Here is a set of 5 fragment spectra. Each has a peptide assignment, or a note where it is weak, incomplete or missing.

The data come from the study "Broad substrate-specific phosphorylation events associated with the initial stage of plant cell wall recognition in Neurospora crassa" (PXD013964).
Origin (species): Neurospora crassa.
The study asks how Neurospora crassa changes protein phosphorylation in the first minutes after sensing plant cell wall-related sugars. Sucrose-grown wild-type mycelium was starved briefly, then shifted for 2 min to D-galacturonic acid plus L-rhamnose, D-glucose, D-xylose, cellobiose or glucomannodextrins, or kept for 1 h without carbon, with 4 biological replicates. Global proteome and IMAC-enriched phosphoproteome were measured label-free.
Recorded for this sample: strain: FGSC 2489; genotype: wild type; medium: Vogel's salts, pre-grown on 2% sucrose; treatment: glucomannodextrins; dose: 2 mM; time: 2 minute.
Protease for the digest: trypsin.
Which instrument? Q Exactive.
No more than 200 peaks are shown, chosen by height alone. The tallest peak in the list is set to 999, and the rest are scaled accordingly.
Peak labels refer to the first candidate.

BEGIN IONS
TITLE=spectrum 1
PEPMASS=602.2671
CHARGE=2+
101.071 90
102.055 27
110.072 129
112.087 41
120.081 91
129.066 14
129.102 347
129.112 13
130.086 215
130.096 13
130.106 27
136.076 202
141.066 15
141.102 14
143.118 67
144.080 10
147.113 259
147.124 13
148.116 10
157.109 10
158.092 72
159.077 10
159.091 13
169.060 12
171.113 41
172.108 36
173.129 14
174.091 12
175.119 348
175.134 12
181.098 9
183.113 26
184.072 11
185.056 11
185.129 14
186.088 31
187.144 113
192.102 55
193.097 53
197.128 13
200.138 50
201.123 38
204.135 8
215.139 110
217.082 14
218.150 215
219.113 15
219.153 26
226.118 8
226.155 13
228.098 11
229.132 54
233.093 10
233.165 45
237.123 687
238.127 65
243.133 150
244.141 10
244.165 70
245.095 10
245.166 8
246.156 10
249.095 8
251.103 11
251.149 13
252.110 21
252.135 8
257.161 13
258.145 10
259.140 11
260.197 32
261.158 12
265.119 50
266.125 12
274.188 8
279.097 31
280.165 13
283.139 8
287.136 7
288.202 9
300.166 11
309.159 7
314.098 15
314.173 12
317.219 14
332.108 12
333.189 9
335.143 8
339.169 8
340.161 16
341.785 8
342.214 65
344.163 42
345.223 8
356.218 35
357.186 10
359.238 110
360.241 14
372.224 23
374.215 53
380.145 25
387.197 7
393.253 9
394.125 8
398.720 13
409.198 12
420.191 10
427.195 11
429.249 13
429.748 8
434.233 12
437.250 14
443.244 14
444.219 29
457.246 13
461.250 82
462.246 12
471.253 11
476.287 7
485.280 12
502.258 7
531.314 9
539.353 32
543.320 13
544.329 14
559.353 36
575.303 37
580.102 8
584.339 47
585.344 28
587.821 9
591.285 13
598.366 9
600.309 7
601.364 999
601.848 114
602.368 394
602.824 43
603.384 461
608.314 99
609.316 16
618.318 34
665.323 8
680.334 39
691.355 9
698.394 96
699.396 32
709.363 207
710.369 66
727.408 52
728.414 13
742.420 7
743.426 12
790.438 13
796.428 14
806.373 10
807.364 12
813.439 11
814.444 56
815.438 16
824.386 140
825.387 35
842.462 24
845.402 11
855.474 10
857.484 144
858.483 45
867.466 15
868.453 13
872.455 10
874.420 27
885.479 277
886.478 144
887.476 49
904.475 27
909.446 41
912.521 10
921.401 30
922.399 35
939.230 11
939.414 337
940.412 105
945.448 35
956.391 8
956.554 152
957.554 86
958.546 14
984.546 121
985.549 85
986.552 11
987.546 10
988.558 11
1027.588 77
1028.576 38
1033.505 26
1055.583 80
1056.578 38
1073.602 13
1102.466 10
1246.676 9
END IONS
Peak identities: 374.215 -> y3 +GQR(+14.02); 461.250 -> y4 +S; 608.314 -> y5 +F; 709.363 -> y6 +T; 824.386 -> y7 +D; 939.414 -> y8 +D; 1102.466 -> y9 +Y; 265.119 -> b2 +TY; 380.145 -> b3 +D; 172.108 -> y1-NH3; 300.166 -> y2-NH3; 357.186 -> y3-NH3; 444.219 -> y4-NH3; 591.285 -> y5-NH3; 691.355 -> y6-H2O; 806.373 -> y7-H2O; 807.364 -> y7-NH3; 921.401 -> y8-H2O; 922.399 -> y8-NH3; 237.123 -> a2; 314.098 -> int(DDT-H2O); 332.108 -> int(DDT); 394.125 -> int(YDD); 420.191 -> int(FSGQ); 101.071 -> imm Q; 120.081 -> imm F; 136.076 -> imm Y; 238.127 -> a2 iso1; 266.125 -> b2 iso1; 609.316 -> y5 iso1; 710.369 -> y6 iso1; 825.387 -> y7 iso1; 940.412 -> y8 iso1
Call: TYDDTFSGQR(+14.02), probability 0.30
Measured neutral mass: 1202.520 Da

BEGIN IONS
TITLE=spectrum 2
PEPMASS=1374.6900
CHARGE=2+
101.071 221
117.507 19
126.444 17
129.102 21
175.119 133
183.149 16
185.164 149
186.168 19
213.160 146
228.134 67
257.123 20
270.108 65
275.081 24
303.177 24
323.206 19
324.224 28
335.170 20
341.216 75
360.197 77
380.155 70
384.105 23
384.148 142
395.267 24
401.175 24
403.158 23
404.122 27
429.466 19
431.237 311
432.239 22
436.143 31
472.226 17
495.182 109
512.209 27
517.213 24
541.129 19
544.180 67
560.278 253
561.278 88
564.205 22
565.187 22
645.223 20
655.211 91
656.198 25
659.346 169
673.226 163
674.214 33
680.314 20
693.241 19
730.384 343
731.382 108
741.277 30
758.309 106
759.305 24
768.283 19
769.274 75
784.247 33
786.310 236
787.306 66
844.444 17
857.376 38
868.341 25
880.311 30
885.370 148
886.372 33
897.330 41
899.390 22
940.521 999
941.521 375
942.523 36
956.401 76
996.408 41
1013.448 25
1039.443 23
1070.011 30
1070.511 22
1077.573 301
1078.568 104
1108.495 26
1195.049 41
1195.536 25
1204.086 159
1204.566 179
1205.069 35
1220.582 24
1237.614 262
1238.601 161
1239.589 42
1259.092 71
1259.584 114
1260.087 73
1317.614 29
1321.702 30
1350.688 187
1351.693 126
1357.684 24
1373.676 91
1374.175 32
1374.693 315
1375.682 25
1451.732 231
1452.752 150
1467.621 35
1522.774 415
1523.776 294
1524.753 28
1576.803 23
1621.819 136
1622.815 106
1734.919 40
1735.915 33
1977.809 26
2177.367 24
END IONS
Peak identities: 175.119 -> y1 +R; 303.177 -> y2 +Q; 360.197 -> y3 +G; 431.237 -> y4 +A; 560.278 -> y5 +E; 659.346 -> y6 +V; 730.384 -> y7 +A; 940.521 -> y9 +PI; 1077.573 -> y10 +H; 1237.614 -> y11 +C(+57.02); 1350.688 -> y12 +L; 1451.732 -> y13 +T; 1522.774 -> y14 +A; 1621.819 -> y15 +V; 1734.919 -> y16 +L; 1204.086 -> y22^2; 1317.614 -> y24^2 +VQ; 213.160 -> b2 +IV; 341.216 -> b3 +Q; 1013.448 -> b9; 1220.582 -> y11-NH3; 1195.049 -> y22-H2O^2; 1259.092 -> y23-H2O^2; 323.206 -> b3-H2O; 996.408 -> b9-NH3; 1108.495 -> b10-H2O; 185.164 -> a2; 1374.175 -> precursor^2; 228.134 -> int(VQ); 257.123 -> int(AGQ); 270.108 -> int(PGD); 275.081 -> int(NC(+57.02)); 384.148 -> int(PGDN); 404.122 -> int(NC(+57.02)E); 544.180 -> int(PGDNC(+57.02)); 673.226 -> int(PGDNC(+57.02)E); 101.071 -> imm Q; 186.168 -> a2 iso1; 432.239 -> y4 iso1; 561.278 -> y5 iso1; 731.382 -> y7 iso1; 941.521 -> y9 iso1; 942.523 -> y9 iso2; 1078.568 -> y10 iso1; 1259.584 -> y23-H2O^2 iso1; 1260.087 -> y23-H2O^2 iso2; 1351.693 -> y12 iso1; 1523.776 -> y14 iso1; 1622.815 -> y15 iso1; 1735.915 -> y16 iso1
Call: IVQPGDNC(+57.02)ELVATLC(+57.02)HPIAVEAGQR selected as M+1, probability 0.90; alternatively IVQPGDN(+0.98)C(+57.02)ELVATLC(+57.02)HPIAVEAGQR, probability 0.10
Measured neutral mass: 2747.365 Da (M+1 peak)
Stretches of unproven order: P4-E9, P17-I18

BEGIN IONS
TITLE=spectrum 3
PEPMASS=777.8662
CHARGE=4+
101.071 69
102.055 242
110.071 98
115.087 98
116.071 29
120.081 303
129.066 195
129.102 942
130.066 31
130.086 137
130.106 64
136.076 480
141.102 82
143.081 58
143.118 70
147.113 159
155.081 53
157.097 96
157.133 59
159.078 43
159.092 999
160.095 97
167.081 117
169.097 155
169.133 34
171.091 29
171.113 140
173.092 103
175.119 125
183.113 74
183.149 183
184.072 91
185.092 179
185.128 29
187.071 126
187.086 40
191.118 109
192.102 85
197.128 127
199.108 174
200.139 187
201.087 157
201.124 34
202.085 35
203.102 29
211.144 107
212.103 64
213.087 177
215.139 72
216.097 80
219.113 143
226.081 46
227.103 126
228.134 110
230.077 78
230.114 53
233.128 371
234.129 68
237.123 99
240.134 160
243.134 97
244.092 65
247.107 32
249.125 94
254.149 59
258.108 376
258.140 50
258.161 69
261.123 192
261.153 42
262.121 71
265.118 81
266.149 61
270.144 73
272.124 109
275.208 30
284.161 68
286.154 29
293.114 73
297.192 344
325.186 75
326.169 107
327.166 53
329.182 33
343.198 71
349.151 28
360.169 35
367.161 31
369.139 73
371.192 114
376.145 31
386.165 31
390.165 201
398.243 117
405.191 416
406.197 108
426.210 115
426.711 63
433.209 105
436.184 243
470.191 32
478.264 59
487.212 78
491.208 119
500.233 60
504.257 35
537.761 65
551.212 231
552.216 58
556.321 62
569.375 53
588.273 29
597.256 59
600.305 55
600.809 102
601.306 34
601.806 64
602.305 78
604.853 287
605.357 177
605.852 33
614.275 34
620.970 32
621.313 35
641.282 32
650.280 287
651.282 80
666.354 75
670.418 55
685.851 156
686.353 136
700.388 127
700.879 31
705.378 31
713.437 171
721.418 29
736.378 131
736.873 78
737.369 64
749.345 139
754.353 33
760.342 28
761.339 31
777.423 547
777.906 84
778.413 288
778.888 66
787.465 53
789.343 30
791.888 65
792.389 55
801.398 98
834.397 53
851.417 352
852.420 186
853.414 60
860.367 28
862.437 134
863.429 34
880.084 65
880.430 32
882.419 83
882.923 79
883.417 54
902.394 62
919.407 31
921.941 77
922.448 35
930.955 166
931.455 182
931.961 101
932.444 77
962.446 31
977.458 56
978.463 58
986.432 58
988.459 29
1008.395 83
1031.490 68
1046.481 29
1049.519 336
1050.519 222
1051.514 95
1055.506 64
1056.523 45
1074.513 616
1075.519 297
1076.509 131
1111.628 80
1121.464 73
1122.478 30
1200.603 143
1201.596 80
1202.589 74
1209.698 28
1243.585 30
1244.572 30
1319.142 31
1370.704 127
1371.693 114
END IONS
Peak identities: 147.113 -> y1 +K; 436.184 -> y3 +C(+57.02)E; 551.212 -> y4 +D; 650.280 -> y5 +V; 749.345 -> y6 +V; 862.437 -> y7 +L; 977.458 -> y8 +D; 1074.513 -> y9 +P; 537.761 -> y9^2; 1370.704 -> y12 +PAK; 685.851 -> y12^2; 736.378 -> y13^2 +T; 882.419 -> y15^2 +YE; 930.955 -> y16^2 +P; 620.970 -> y16^3; 988.459 -> y17^2 +D; 129.066 -> b2 +AG; 258.108 -> b3 +E; 371.192 -> b4 +I; 500.233 -> b5 +E; 129.102 -> y1-H2O; 130.086 -> y1-NH3; 258.140 -> y2-H2O; 130.066 -> y2-NH3^2; 791.888 -> y14-H2O^2; 921.941 -> y16-H2O^2; 597.256 -> b6-H2O; 902.394 -> b9-H2O; 101.071 -> a2; 230.114 -> a3; 343.198 -> a4; 270.144 -> int(TPA); 297.192 -> int(PAK); 326.169 -> int(PDL); 386.165 -> int(GVND); 390.165 -> int(PYE); 102.055 -> imm E; 120.081 -> imm F; 136.076 -> imm Y; 130.106 -> y1-H2O iso1; 552.216 -> y4 iso1; 651.282 -> y5 iso1; 686.353 -> y12^2 iso1; 736.873 -> y13^2 iso1; 737.369 -> y13^2 iso2; 792.389 -> y14-H2O^2 iso1; 882.923 -> y15^2 iso1; 883.417 -> y15^2 iso2; 922.448 -> y16-H2O^2 iso1; 931.455 -> y16^2 iso1; 931.961 -> y16^2 iso2; 978.463 -> y8 iso1; 1075.519 -> y9 iso1
Call: AGEIEN(+0.98)FTGVNDPYETPAKPDLVVDC(+57.02)EK, probability 0.35; alternatively AGEIENFTGVNDPYETPAKPDLVVDC(+57.02)EK selected as M+1, probability 0.35; alternatively AGEIENFTGVN(+0.98)DPYETPAKPDLVVDC(+57.02)EK, probability 0.20
Measured neutral mass: 3107.436 Da

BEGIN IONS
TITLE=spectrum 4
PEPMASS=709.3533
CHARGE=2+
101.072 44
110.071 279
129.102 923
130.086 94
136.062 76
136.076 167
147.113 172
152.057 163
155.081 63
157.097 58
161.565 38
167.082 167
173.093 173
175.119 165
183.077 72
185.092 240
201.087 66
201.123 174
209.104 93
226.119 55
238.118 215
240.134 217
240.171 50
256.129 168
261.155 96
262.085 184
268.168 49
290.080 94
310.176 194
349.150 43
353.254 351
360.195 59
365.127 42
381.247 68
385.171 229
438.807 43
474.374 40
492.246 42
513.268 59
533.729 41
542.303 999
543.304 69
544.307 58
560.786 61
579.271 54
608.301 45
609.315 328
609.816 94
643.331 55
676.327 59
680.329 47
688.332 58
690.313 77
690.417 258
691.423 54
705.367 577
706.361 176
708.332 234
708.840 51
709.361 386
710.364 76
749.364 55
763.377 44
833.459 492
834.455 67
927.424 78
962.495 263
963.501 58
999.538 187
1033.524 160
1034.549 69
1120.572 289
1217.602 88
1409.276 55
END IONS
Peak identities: no ion series assigned
Call: unassigned
Measured neutral mass: 1416.692 Da

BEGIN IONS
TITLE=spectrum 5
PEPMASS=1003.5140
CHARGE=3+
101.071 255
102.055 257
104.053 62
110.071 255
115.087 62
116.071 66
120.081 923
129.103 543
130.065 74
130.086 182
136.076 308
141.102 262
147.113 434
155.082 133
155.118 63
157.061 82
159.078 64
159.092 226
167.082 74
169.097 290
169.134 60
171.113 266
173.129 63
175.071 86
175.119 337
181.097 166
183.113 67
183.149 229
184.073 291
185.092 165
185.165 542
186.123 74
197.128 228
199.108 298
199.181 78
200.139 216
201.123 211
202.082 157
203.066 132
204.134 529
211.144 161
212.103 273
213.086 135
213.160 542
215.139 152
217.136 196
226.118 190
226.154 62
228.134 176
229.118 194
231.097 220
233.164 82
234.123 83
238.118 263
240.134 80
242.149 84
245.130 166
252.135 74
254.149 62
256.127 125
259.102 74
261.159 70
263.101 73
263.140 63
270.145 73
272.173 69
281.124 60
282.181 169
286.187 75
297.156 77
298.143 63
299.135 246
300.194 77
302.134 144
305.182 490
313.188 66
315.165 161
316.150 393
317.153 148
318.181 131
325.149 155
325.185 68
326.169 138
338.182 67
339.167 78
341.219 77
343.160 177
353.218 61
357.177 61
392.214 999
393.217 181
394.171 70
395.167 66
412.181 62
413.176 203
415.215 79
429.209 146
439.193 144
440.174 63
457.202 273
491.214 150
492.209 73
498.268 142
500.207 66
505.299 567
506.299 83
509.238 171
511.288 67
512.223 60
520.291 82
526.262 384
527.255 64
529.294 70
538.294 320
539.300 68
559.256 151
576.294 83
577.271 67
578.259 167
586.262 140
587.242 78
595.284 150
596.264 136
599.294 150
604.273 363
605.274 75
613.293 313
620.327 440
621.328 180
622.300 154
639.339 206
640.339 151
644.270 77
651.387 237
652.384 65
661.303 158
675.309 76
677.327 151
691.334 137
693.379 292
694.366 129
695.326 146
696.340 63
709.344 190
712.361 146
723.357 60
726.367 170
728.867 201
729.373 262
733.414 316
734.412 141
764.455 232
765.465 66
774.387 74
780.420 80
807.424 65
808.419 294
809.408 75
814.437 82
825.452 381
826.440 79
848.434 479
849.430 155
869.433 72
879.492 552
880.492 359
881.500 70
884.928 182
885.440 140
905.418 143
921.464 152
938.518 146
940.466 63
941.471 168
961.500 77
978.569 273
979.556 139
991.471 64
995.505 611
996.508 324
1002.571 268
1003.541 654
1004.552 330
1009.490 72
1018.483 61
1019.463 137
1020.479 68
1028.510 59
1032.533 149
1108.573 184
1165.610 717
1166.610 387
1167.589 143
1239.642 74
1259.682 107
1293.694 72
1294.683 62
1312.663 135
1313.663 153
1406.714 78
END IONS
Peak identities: 147.113 -> y1 +K; 204.134 -> y2 +G; 305.182 -> y3 +T; 392.214 -> y4 +S; 505.299 -> y5 +I; 620.327 -> y6 +D; 733.414 -> y7 +L; 848.434 -> y8 +D; 995.505 -> y9 +F; 1165.610 -> y11 +GL; 1312.663 -> y12 +F; 213.160 -> b2 +VL; 300.194 -> b3 +S; 511.288 -> b5 +PN; 712.361 -> b7 +SN; 825.452 -> b8 +L; 938.518 -> b9 +I; 1239.642 -> b12 +TEA; 129.103 -> y1-H2O; 130.086 -> y1-NH3; 186.123 -> y2-H2O; 282.181 -> b3-H2O; 695.326 -> b7-NH3; 808.419 -> b8-NH3; 185.165 -> a2; 238.118 -> int(PTG-H2O); 252.135 -> int(APT-H2O); 256.127 -> int(PTG); 259.102 -> int(GSN); 270.145 -> int(APT); 281.124 -> int(SPN-H2O); 297.156 -> int(SNL-H2O); 299.135 -> int(SPN); 302.134 -> int(TEA); 315.165 -> int(SNL); 316.150 -> int(DIS); 318.181 -> int(FGL); 341.219 -> int(NLI); 343.160 -> int(PTGS); 413.176 -> int(PNSN); 429.209 -> int(NSNL); 457.202 -> int(PTGSN); 491.214 -> int(FDLD); 526.262 -> int(PNSNL); 604.273 -> int(PTGSNF); 102.055 -> imm E; 120.081 -> imm F; 317.153 -> int(DIS) iso1; 393.217 -> y4 iso1; 506.299 -> y5 iso1; 605.274 -> int(PTGSNF) iso1; 621.328 -> y6 iso1; 734.412 -> y7 iso1; 849.430 -> y8 iso1; 996.508 -> y9 iso1; 1166.610 -> y11 iso1; 1313.663 -> y12 iso1
Call: VLSPNSNLITEAPTGSNFGLFDLDISTGK selected as M+1, probability 0.95
Measured neutral mass: 3007.520 Da (M+1 peak)
Stretches of unproven order: V1-L2, P4-N5, S6-N7, T10-A12, P13-N17, G19-L20